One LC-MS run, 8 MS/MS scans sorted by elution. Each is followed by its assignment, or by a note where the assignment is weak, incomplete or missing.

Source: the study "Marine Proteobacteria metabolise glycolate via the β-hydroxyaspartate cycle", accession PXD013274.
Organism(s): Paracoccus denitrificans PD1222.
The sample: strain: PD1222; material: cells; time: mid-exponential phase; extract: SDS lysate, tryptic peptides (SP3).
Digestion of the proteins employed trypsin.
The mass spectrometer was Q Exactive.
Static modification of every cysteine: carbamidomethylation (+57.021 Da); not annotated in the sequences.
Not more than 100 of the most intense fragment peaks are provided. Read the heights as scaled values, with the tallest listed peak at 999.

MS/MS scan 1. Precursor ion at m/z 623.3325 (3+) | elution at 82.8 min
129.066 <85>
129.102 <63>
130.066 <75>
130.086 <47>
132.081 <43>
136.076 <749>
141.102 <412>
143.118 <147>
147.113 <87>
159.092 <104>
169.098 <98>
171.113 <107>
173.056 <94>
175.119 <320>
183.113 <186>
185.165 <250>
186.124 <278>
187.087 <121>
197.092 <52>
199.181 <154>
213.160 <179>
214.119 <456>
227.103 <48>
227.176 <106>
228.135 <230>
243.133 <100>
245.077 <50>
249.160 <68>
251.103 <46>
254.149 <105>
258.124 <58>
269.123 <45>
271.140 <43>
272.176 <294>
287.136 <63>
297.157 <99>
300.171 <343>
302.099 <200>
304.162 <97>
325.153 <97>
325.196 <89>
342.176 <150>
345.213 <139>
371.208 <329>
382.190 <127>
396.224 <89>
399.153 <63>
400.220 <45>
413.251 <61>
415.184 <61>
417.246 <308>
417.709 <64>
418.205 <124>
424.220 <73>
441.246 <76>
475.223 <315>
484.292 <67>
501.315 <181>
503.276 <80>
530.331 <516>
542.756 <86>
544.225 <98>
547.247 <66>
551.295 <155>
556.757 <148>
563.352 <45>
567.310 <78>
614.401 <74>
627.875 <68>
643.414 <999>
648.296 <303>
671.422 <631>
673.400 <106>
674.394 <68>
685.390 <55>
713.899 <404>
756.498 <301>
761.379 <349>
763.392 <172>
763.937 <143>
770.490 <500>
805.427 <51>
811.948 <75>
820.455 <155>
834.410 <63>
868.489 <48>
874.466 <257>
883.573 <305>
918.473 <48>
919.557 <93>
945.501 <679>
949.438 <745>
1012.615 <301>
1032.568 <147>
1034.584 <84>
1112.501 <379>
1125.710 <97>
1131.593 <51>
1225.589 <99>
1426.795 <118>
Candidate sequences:
  PARPEPDADYILLIER | high, 90%
Matched intensity: 38%; Precursor neutral mass: 1866.976 Da; Residues the ladder does not order: P1-A2, P4-E5, P6-D7
Identified fragments: y1 +R (175.119), y2 +E (304.162), y3 +I (417.246), y4 +L (530.331), y5 +L (643.414), y6 +I (756.498), y7 +Y (919.557), y8 +D (1034.584), b2 +PA (169.098), b3 +R (325.196), b5 +PE (551.295), b7^2 +PD (382.190), b8 +A (834.410), b8^2 (417.709), b9 +D (949.438), b9^2 (475.223), b10 +Y (1112.501), b10^2 (556.757), b11 +I (1225.589), y2-NH3 (287.136), y3-NH3 (400.220), y13-H2O^2 (763.392), a2 (141.102), internal DAD (302.099), internal PDAD (399.153), Imm-Y (136.076)
Looks chimeric with: GAVNVGDELEIVGIRPTK [z=3] - b2 (129.066), y1 (147.113), b3 (228.135), b4 (342.176), y3 (345.213), b5 (441.246), y4 (501.315), y5 (614.401), y6 (671.422), y7 (770.490), y8 (883.573), y9 (1012.615), y13 (1426.795)

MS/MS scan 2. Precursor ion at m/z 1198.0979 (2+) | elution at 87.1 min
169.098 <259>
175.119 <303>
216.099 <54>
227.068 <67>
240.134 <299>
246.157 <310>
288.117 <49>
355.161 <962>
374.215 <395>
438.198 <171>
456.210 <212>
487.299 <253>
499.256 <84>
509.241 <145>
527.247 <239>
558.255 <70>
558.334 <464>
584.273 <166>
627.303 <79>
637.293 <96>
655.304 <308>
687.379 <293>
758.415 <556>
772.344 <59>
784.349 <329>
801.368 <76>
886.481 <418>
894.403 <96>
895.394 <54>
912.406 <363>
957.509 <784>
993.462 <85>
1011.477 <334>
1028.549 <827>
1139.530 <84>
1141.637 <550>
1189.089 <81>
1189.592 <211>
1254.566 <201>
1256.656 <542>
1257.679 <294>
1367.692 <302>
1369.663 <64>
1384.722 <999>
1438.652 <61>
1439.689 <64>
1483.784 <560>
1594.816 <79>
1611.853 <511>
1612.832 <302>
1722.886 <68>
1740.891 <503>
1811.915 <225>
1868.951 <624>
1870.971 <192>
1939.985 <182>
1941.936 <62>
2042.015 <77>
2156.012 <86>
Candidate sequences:
  PAADTAGAEQVQDLAAQAEALQAR | high, 90%
Matched intensity: 89%; Precursor neutral mass: 2394.181 Da; Residues the ladder does not order: P1-A2
Identified fragments: y1 +R (175.119), y2 +A (246.157), y3 +Q (374.215), y4 +L (487.299), y5 +A (558.334), y6 +E (687.379), y7 +A (758.415), y8 +Q (886.481), y9 +A (957.509), y10 +A (1028.549), y11 +L (1141.637), y12 +D (1256.656), y13 +Q (1384.722), y14 +V (1483.784), y15 +Q (1611.853), y16 +E (1740.891), y17 +A (1811.915), y18 +G (1868.951), y19 +A (1939.985), b2 +PA (169.098), b3 +A (240.134), b4 +D (355.161), b5 +T (456.210), b6 +A (527.247), b7 +G (584.273), b8 +A (655.304), b9 +E (784.349), b10 +Q (912.406), b11 +V (1011.477), b12 +Q (1139.530), b13 +D (1254.566), y13-NH3 (1367.692), y15-NH3 (1594.816), y16-H2O (1722.886), b5-H2O (438.198), b6-H2O (509.241), b8-H2O (637.293), b10-H2O (894.403), b11-H2O (993.462), p-H2O^2 (1189.089), p-NH3^2 (1189.592), internal ADT (288.117)

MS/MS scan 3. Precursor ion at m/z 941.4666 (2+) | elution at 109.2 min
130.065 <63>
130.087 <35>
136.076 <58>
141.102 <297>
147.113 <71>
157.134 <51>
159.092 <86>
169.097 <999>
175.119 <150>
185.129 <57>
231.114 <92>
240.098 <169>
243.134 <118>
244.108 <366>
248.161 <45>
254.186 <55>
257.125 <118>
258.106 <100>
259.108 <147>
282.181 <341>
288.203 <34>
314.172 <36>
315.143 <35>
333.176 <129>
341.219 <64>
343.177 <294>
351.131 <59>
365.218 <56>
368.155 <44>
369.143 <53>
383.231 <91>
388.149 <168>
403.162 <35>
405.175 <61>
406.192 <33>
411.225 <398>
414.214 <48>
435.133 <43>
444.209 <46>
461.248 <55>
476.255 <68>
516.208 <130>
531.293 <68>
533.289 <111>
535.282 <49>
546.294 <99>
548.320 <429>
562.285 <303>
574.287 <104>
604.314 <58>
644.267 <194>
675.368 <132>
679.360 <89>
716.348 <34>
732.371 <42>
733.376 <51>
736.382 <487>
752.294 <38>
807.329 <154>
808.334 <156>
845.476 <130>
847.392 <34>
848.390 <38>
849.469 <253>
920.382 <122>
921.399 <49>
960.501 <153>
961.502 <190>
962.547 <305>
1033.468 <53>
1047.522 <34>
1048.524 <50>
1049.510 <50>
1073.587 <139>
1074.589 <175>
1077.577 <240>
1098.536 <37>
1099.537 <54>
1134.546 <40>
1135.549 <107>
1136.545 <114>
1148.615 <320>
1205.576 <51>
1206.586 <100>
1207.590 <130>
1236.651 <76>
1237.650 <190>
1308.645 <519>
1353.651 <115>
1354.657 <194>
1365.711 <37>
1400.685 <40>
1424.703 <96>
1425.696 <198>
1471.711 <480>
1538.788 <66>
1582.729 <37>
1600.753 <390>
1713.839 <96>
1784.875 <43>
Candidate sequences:
  PAIEYCADLLGMPYIR | high, 90%
Matched intensity: 50%; Precursor neutral mass: 1880.919 Da; Residues the ladder does not order: P13-Y14
Identified fragments: y1 +R (175.119), y2 +I (288.203), y4 +PY (548.320), y5 +M (679.360), y6 +G (736.382), y7 +L (849.469), y8 +L (962.547), y9 +D (1077.577), y10 +A (1148.615), y11 +C (1308.645), y12 +Y (1471.711), y13 +E (1600.753), y14 +I (1713.839), y15 +A (1784.875), b2 +PA (169.097), b3 +I (282.181), b4 +E (411.225), b5 +Y (574.287), b8 +CAD (920.382), b9 +L (1033.468), y4-NH3 (531.293), y13-H2O (1582.729), a2 (141.102), a3 (254.186), a4 (383.231), a5 (546.294), internal AI-CO (157.134), internal AI (185.129), internal IE (243.134), internal AIE (314.172), Imm-Y (136.076)
Looks chimeric with: WGVIAFASSLDQAGPMTK [z=2] - y1 (147.113), b2 (244.108), y2 (248.161), b3 (343.177), y4 (476.255), y6 (604.314), y7 (732.371), y10 (1047.522), y11 (1134.546)

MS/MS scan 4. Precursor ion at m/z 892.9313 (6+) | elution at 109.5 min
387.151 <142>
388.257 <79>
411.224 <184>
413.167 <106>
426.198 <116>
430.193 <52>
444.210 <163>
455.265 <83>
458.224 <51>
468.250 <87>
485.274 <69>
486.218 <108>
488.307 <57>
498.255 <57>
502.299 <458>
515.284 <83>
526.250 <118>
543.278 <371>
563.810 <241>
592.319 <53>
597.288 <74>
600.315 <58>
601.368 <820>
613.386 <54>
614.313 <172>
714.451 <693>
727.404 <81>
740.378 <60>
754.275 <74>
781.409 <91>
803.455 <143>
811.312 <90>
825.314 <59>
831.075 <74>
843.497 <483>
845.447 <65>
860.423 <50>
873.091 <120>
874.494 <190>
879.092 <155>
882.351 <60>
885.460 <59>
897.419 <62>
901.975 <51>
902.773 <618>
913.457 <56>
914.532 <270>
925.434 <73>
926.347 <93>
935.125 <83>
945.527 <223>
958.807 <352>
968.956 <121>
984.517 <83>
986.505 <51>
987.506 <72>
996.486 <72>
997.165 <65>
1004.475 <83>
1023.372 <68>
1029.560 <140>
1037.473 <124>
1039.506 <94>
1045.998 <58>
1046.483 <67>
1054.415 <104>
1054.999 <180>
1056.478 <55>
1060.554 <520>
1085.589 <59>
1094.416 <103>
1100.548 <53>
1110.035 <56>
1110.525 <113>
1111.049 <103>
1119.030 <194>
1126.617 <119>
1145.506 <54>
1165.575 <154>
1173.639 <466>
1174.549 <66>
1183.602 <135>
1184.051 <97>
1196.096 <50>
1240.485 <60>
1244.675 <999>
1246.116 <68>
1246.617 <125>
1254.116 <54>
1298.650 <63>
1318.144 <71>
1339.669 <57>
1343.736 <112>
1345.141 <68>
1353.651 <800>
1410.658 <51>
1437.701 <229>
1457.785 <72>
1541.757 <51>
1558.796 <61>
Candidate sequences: no peptide assigned
Precursor neutral mass: 5351.544 Da

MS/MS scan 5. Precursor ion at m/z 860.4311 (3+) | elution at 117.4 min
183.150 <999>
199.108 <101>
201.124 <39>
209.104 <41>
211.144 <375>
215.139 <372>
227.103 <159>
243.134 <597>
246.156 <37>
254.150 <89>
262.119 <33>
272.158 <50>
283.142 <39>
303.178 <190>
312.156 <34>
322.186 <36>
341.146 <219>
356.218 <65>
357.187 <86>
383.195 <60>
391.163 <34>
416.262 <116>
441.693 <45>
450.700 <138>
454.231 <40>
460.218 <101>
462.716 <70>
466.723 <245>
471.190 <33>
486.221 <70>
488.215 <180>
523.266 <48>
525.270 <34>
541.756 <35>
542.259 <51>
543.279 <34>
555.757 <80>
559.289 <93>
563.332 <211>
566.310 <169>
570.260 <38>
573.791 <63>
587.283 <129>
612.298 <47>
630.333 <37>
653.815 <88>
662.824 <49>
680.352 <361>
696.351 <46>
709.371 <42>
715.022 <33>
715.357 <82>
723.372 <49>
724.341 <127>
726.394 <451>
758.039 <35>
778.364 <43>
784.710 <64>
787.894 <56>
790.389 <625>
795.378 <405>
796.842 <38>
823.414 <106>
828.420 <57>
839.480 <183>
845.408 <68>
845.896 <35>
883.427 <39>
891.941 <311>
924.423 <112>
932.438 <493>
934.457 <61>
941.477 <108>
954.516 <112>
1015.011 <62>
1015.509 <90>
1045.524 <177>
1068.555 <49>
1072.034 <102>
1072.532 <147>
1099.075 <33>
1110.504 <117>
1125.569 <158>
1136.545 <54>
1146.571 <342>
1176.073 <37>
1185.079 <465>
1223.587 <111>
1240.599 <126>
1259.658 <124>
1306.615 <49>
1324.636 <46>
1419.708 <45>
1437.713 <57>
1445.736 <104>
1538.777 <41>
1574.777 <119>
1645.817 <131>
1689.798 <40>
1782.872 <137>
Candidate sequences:
  PLPENFVHAEWITLHDNPFFR | high, 90%
Matched intensity: 62%; Precursor neutral mass: 2578.271 Da; Residues the ladder does not order: P1-L2, P18-F19, F20-R21
Identified fragments: y2 +FR (322.186), y4 +PF (566.310), y5 +N (680.352), y6 +D (795.378), y7 +H (932.438), y7^2 (466.723), y8 +L (1045.524), y8^2 (523.266), y9 +T (1146.571), y9^2 (573.791), y10 +I (1259.658), y10^2 (630.333), y11 +W (1445.736), y11^2 (723.372), y12 +E (1574.777), y12^2 (787.894), y13 +A (1645.817), y13^2 (823.414), y14 +H (1782.872), y14^2 (891.941), y15^2 +V (941.477), y16^2 +F (1015.011), y17^2 +N (1072.034), y18^2 +E (1136.545), y18^3 (758.039), y19^2 +P (1185.079), y19^3 (790.389), b2 +PL (211.144), y14-NH3^2 (883.427), y19-H2O^2 (1176.073), a2 (183.150), internal PE-CO (199.108), internal HA (209.104), internal IT (215.139), internal PE (227.103), internal NF (262.119), internal PEN (341.146), internal ENF (391.163), internal LPEN (454.231), internal PENF (488.215), internal PENFV (587.283), internal PENFVH (724.341), y16^2+i (1015.509), y17^2+i (1072.532)

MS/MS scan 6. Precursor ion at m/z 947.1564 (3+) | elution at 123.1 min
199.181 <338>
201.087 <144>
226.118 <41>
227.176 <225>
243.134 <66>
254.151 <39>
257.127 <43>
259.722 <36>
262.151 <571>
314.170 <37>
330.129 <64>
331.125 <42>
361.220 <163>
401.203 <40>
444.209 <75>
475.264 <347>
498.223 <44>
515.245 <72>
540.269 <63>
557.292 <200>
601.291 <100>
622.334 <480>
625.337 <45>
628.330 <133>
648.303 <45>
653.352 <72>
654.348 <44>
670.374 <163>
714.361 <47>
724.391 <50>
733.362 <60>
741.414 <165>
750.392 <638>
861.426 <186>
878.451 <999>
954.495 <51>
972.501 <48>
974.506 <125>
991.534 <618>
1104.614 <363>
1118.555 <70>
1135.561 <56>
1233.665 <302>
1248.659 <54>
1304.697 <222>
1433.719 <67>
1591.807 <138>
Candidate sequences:
  IITDNLASGSYLGTEAELLQQFNVSR | high, 90%
Matched intensity: 92%; Precursor neutral mass: 2838.447 Da; Residues the ladder does not order: T3-N5, S8-S10, G13-T14, S25-R26
Identified fragments: y2 +SR (262.151), y3 +V (361.220), y4 +N (475.264), y5 +F (622.334), y6 +Q (750.392), y7 +Q (878.451), y8 +L (991.534), y9 +L (1104.614), y10 +E (1233.665), y11 +A (1304.697), y12 +E (1433.719), y14 +GT (1591.807), b2 +II (227.176), b5 +TDN (557.292), b6 +L (670.374), b7 +A (741.414), b10 +SGS (972.501), b11 +Y (1135.561), b12 +L (1248.659), y6-NH3 (733.362), y7-NH3 (861.426), y8-NH3 (974.506), b5-NH3 (540.269), b6-NH3 (653.352), b7-NH3 (724.391), b10-H2O (954.495), b11-NH3 (1118.555), a2 (199.181), internal EA (201.087), internal EL (243.134), internal QQ (257.127), internal AEL (314.170), internal EAE (330.129), internal TDN (331.125), internal LGTE (401.203), internal ITDN (444.209)

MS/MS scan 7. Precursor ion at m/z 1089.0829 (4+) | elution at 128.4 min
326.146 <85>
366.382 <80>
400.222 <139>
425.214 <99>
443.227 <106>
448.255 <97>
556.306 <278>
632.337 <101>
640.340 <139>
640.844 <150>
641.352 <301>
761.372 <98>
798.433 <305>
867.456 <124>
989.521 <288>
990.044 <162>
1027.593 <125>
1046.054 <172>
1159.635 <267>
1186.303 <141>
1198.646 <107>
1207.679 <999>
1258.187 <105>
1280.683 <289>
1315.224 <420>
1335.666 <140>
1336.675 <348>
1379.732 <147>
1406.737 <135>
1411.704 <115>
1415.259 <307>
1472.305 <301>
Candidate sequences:
  LSAQGVEISPANLMIAENTPLILPLHQDLDKLREEAAGASK | high, 90%
Matched intensity: 63%; Precursor neutral mass: 4352.302 Da; Residues the ladder does not order: L1-Q4, G5-V6, E7-I8, S9-L13, P20-I22, P24-D30, K31-K41
Identified fragments: y11 (1159.635), y18^2 (989.521), y19^2 +L (1046.054), y22^2 +PLI (1207.679), y23^2 +T (1258.187), y24^2 +N (1315.224), y25^2 +E (1379.732), y26^2 +A (1415.259), b4 (400.222), b6 +GV (556.306), b8 +EI (798.433), b13 (1280.683), b14 +M (1411.704), y22-H2O^2 (1198.646), y26-NH3^2 (1406.737), b9-H2O (867.456)

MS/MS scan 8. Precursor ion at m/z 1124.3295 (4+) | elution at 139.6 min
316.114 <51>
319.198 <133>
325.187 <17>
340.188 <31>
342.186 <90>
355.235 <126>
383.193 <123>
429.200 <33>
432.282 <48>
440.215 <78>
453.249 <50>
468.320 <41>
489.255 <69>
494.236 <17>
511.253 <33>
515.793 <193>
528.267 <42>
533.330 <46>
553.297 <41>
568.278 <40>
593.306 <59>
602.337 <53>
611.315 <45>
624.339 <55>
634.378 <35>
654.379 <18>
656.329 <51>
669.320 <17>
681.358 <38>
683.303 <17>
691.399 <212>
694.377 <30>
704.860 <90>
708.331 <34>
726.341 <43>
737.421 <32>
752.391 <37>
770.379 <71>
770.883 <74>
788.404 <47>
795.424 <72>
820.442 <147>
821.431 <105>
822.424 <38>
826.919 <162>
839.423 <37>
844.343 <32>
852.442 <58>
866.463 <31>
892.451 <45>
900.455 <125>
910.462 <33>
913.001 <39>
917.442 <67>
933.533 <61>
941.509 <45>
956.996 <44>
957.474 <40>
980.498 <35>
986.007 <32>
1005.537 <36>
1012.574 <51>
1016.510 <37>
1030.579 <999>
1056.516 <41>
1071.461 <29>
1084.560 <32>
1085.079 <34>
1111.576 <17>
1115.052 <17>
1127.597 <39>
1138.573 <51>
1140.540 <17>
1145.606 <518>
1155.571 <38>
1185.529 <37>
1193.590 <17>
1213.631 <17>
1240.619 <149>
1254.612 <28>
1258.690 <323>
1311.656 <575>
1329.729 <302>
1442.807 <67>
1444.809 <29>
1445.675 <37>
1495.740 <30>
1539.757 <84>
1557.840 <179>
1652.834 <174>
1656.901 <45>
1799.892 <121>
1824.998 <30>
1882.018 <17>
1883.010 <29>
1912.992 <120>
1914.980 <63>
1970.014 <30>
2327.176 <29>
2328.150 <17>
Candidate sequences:
  GVVVIGEGERDEAPMLFIGEEVGTGAGPAVDIALDPLEGTTLTAK | high, 90%
Matched intensity: 76%; Precursor neutral mass: 4493.289 Da; Residues the ladder does not order: G1-V4, G6-E7, G8-D11, E20-V22, G23-T24, G25-A26, P28-A29, T43-K45
Identified fragments: y3 +TAK (319.198), y4 +L (432.282), y5 +T (533.330), y6 +T (634.378), y7 +G (691.399), y8 +E (820.442), y9 +L (933.533), y10 +P (1030.579), y10^2 (515.793), y11 +D (1145.606), y12 +L (1258.690), y13 +A (1329.729), y14 +I (1442.807), y15 +D (1557.840), y16 +V (1656.901), y18 +PA (1824.998), y18^2 (913.001), y19 +G (1882.018), y19^2 (941.509), y21^2 +GA (1005.537), b4 (355.235), b5 +I (468.320), b7 +GE (654.379), b11 (1111.576), b12 +E (1240.619), b13 +A (1311.656), b13^2 (656.329), b14^2 +P (704.860), b15 +M (1539.757), b15^2 (770.379), b16 +L (1652.834), b16^2 (826.919), b17 +F (1799.892), b17^2 (900.455), b18 +I (1912.992), b18^2 (956.996), b19 +G (1970.014), b22 +EEV (2327.176), y10-H2O (1012.574), y11-H2O (1127.597), b22-NH3^2 (1155.571), internal EGE (316.114), internal GPAV (325.187), internal PLE (340.188), internal PML (342.186), internal PAVD (383.193), internal IGEE (429.200), internal PMLF (489.255), internal PMLFI (602.337), b15^2+i (770.883), y19+i (1883.010)